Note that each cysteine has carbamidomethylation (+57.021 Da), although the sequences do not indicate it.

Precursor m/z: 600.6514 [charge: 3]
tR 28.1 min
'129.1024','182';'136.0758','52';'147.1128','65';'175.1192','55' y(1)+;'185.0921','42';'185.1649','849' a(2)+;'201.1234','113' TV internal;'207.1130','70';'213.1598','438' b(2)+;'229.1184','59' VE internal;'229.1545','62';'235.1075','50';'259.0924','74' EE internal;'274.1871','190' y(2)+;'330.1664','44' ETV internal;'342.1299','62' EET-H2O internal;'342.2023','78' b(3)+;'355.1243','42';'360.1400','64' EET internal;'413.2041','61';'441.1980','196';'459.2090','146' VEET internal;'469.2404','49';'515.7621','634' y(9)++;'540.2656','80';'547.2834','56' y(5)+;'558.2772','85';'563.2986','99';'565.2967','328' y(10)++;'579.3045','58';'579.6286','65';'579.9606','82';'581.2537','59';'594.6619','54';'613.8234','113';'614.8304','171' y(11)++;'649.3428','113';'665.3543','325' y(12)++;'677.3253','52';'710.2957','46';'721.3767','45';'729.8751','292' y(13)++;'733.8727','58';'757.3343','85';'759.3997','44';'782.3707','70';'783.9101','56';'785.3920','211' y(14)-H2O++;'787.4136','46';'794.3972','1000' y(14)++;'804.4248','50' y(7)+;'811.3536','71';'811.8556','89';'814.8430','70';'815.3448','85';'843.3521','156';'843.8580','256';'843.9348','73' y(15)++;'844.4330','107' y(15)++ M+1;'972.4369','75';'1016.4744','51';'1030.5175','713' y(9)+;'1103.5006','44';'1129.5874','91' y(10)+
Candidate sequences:
#1 LVEETVVPEEKSADVR: almost certain
Calculated mass: 1798.9313 Da | Precursor mass error: +0.6 ppm | Bonds covered: 11 of 15 | Precursor neutral mass: 1798.932 Da | Residues whose order the peaks leave open: P8-E9, E10-K11, S12-D14

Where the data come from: The sample: run type: standard. How were the ions fragmented? By HCD. The peptides are synthetic standards.